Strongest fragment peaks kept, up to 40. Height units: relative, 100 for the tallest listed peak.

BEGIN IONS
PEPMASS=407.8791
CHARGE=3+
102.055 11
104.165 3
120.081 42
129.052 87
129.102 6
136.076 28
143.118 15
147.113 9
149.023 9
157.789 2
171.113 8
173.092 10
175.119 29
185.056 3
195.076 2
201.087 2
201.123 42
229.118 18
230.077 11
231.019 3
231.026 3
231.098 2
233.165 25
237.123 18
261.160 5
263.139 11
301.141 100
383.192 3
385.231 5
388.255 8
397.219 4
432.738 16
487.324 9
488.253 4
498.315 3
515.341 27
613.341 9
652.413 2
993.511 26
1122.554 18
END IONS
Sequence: VEEAYDLARR (secure)
Formula: C52H84N16O18; Calculated mass: 1220.6149 Da; Error: +0.4 ppm; Backbone bonds with an ion: 6 of 9; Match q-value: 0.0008; Species: Mus musculus
Annotation:
a2 201.123
y1 175.119
imm Y 136.076
y4 515.341
y8 993.511
y9 1122.554
b2 229.118
y7++ 432.738
imm E 102.055
y5-NH3 613.341
y3-NH3 385.231
y6++ 397.219
y8-H2O++ 488.253
y4-NH3 498.315

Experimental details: Taxonomy: Mus musculus. Protease for the digest: trypsin. Measurements were performed with Q Exactive HF as the instrument. Multiply charged fragments may be listed at their singly charged m/z, since the data were charge-deconvoluted.